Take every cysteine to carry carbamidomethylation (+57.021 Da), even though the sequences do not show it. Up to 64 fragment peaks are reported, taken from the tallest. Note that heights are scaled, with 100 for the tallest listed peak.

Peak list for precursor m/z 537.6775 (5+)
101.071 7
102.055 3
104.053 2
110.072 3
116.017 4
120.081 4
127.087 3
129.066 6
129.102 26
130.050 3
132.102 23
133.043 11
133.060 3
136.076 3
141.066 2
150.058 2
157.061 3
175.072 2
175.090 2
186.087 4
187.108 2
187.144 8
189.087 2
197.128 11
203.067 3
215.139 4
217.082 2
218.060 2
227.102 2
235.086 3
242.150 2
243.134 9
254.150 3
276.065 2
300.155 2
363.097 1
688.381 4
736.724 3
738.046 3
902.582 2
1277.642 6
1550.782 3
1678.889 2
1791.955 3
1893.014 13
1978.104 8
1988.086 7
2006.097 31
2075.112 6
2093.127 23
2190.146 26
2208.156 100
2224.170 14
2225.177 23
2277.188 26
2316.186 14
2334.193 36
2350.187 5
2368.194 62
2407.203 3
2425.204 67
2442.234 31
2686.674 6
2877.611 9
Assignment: AMERFGSRNGKTSKKITISDCGQL
How sure: 0.90
Modified residues: only the fixed ones
Calculated monoisotopic mass: 2683.3534 Da
Matched intensity: 66%
Backbone bonds with an ion: 10 of 23
Residues the ladder does not order: A1-K14
Fragment annotation: Q immonium = 101.07; E immonium = 102.06; M immonium = 104.05; F immonium = 120.08; y1 = 132.10; C(cam) immonium = 133.04; internal-SD-CO = 175.07; a2 = 175.09; internal-GQ = 186.09; internal-IT-CO = 187.14; internal-TS = 189.09; internal-IT-H2O = 197.13; internal-SD = 203.07; internal-IT = 215.14; internal-CG = 218.06; y2-H2O = 242.15; y2-NH3 = 243.13; internal-DC = 276.07; y3-NH3 = 300.16; internal-SDC = 363.10; b20 3+ = 736.72; b14 = 1550.78; b15 = 1678.89; b16 = 1791.96; b17 = 1893.01; a18 = 1978.10; b18-H2O = 1988.09; b18 = 2006.10; b19-H2O = 2075.11; b19 = 2093.13; b20-H2O = 2190.15; b20 = 2208.16; b21-H2O = 2350.19; b21 = 2368.19; b22-H2O = 2407.20; b22 = 2425.20

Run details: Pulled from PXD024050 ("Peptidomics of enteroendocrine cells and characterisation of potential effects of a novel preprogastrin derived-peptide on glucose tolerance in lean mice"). Derived from Mus musculus. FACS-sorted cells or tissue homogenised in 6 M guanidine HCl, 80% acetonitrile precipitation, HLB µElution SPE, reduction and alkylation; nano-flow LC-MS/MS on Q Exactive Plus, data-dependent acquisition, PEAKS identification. Digestion enzyme: none used.